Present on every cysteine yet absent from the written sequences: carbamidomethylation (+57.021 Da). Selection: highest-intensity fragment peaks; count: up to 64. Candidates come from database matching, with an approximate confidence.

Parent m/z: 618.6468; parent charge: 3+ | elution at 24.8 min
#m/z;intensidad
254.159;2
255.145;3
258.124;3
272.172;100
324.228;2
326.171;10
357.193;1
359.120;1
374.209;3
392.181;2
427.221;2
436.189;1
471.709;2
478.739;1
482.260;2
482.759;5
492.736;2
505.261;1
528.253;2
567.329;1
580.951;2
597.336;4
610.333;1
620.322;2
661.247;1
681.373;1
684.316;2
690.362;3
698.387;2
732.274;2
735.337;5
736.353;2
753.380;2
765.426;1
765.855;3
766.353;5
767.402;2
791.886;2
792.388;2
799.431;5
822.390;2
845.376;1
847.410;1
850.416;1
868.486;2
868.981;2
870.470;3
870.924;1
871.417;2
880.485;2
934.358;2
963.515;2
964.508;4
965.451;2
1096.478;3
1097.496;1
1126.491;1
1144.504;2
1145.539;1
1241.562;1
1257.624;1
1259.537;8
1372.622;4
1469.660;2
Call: LPIYMDNHATTPLDPR (99%)
Calculated mass: 1852.9142 Da; Explained intensity: 63%; Bond coverage: 9 of 15; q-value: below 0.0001; Source protein: Cysteine desulfurase IscS (iscS, Q1D2G6); Residues: 8-23; Observed mass: 1852.919 Da; Residues whose order the peaks leave open: Y4-N7, P12-D14, P15-R16
Peak labels:
272.172,y_2
326.171,int. PLD
799.431,y_7
766.353,y_13^2+ isotope
597.336,y_5
765.855,y_13^2+
870.470,y_8
255.145,y_2-NH3
374.209,int. PIY
822.390,y_14^2+
492.736,b_8^2+
324.228,b_3
427.221,y_8-NH3^2+
792.388,b_14^2+ isotope
698.387,y_6
580.951,y_15^3+
528.253,b_9^2+
791.886,b_14^2+
870.924,y_15^2+
847.410,b_7

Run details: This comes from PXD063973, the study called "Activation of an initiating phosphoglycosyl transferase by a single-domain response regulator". The sample was sourced from Myxococcus xanthus DK 1622. Sample details: strain: DK1622 background; material: cells. Proteolysis was carried out with trypsin. Spectra from Orbitrap Exploris 480, fragmentation method HCD.